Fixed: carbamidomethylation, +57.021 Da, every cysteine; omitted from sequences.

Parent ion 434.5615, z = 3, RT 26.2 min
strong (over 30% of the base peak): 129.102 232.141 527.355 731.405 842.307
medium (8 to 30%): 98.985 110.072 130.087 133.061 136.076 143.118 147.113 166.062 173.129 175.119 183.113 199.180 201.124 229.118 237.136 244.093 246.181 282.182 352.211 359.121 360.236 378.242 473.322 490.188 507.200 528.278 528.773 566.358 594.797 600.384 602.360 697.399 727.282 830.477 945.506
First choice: IDQN[+0.9840]VEELKGR, 0.75; or IDQ[+0.9840]NVEELKGR, 0.20
Species: Homo sapiens
Neutral mass: 1300.663 Da
Peak assignments (first sequence): 175.119 is y1; 201.124 is a2; 229.118 is b2; 232.141 is y2; 359.121 is internal DQN[+0.9840]; 360.236 is y3; 473.322 is y4; 528.278 is y9-H2O++; 528.773 is y9-NH3++; 594.797 is y10++; 602.360 is y5; 731.405 is y6; 830.477 is y7; 945.506 is y8

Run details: The biological material was derived from Homo sapiens. Plasma depleted of six abundant proteins (Hu6 affinity cartridge), short SDS-PAGE migration, single band excised, trypsin digestion, label-free LC-MS/MS on Q Exactive HF. Sample conditions: material: depleted plasma; treatment: adalimumab; clinical group: axial spondyloarthritis, responder. Digest: trypsin. Mass spectrometer: Q Exactive HF.